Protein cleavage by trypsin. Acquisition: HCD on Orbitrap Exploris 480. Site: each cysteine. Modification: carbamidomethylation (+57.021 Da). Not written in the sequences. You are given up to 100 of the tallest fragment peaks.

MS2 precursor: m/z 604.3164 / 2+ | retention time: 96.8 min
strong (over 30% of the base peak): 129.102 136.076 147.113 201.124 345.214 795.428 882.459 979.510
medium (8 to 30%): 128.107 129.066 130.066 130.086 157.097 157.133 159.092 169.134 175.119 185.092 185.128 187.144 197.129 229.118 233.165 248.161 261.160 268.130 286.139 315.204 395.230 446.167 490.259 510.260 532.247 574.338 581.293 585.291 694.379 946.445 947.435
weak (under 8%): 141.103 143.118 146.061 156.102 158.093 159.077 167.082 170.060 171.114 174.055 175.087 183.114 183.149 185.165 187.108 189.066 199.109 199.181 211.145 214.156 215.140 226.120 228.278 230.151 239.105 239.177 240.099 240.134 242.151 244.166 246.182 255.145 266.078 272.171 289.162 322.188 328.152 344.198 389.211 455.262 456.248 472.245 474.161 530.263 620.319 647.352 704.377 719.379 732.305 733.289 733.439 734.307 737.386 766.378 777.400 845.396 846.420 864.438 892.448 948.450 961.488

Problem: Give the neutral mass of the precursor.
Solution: 1206.618 Da, found by subtracting 1.00728 from the m/z and multiplying the difference by 2.

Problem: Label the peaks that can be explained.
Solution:
ion	m/z
y_1-H2O	129.10
y_1-NH3	130.09
y_1	147.11
a_2	201.12
b_2	229.12
y_2-H2O	230.15
y_2	248.16
internal PST-H2O	268.13
internal PST	286.14
y_7-H2O++	389.21
y_3	395.23
y_9++	490.26
y_4	510.26
y_5	581.29
internal PSTLAD	585.29
y_6	694.38
y_7	795.43
y_8	882.46
y_9	979.51

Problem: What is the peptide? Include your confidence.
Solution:
1. DLPSTLADFTK: 0.99

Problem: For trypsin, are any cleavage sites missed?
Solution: Missed sites: 0.

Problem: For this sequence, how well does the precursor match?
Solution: The computed m/z is 604.3139; the error is therefore +4.2 ppm.

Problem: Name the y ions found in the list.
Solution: y1, y2, y3, y4, y5, y6, y7, y8 and y9.